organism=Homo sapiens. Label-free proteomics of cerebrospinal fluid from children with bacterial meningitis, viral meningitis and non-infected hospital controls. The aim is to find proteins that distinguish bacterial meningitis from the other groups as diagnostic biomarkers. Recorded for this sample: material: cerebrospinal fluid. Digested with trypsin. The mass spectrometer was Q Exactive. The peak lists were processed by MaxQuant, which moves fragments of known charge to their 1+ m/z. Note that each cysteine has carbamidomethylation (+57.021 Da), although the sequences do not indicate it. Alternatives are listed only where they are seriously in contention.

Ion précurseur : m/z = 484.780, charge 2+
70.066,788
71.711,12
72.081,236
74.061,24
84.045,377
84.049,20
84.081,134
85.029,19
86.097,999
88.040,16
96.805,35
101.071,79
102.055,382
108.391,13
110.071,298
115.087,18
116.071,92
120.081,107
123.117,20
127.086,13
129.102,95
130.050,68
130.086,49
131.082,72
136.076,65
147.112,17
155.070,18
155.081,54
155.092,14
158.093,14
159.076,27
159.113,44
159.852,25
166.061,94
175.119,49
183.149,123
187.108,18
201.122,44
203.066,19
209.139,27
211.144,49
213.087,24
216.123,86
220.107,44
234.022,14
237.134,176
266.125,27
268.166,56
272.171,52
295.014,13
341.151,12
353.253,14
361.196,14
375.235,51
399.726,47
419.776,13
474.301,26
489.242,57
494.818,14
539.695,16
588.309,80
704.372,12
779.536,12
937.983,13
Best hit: unknown
Observed mass: 967.545 Da